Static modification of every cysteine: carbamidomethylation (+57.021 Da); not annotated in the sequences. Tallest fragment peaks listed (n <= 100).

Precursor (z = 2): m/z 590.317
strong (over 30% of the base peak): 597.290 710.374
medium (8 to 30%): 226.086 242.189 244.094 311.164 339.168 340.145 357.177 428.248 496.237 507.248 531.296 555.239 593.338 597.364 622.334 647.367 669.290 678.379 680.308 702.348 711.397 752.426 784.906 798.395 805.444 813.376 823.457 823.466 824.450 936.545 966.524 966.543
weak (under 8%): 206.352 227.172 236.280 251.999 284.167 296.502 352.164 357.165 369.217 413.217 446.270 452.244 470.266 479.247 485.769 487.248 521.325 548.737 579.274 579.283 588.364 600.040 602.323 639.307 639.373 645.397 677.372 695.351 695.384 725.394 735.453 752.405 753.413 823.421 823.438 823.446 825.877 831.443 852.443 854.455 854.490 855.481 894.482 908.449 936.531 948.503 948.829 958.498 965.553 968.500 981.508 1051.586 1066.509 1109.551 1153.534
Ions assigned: 226.086 -> b2-H2O, 244.094 -> b2, 339.168 -> b3-H2O, 357.177 -> b3, 470.266 -> b4, 496.237 -> y4, 507.248 -> internal LTYE, 579.274 -> y5-H2O, 597.290 -> y5, 710.374 -> y6, 805.444 -> y7-H2O, 823.457 -> y7, 936.545 -> y8, 958.498 -> b8-H2O
Best hit: ENLLLTYEGK
Match confidence: 0.99
Modified residues: none | Elemental formula: C53H86N12O18 | Intensity explained: 36% | Cleavages seen: 5 of 9 | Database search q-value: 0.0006 | Source protein: Aminopeptidase (NEF87_003171, A0ABY6HTP2)

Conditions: Source species: Candidatus Lokiarchaeum ossiferum. The sample: material: formaldehyde-crosslinked cell lysate; treatment: anti-Lokiactin antibody pull-down; extract: immunoprecipitation, on-bead digest. Digestion: trypsin. The instrument used was timsTOF HT.